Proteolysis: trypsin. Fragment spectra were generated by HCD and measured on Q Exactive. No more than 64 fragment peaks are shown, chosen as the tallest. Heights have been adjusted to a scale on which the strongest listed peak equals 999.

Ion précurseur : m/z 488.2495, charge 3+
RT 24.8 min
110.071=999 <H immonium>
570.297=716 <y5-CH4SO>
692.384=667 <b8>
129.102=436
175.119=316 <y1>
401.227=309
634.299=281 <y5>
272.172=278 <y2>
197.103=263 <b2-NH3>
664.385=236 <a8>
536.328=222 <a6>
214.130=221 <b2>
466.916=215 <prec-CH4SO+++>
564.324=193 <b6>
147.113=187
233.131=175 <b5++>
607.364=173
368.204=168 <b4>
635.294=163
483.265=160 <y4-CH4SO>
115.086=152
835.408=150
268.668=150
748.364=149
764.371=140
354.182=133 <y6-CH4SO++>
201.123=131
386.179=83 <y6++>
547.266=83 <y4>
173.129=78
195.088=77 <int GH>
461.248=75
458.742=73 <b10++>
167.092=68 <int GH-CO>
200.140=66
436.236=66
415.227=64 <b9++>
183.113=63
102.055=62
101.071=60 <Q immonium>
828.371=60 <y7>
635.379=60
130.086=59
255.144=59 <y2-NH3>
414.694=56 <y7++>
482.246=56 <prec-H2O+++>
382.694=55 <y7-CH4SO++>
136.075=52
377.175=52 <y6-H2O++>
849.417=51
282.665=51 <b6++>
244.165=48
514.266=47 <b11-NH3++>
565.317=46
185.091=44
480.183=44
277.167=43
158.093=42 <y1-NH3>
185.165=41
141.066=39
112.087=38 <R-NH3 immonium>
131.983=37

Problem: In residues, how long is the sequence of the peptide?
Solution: Number of residues: 14.

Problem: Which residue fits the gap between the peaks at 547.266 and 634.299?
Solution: Taking the difference yields 87.033, in agreement with serine (S), residue mass 87.032.

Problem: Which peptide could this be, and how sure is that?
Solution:
  GRPGPVAGHSQM[Oxidation]PR - 99%

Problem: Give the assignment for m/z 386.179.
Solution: What appears at m/z 386.179 is y6++, namely the last 6 residues (HSQMPR), charge 2+.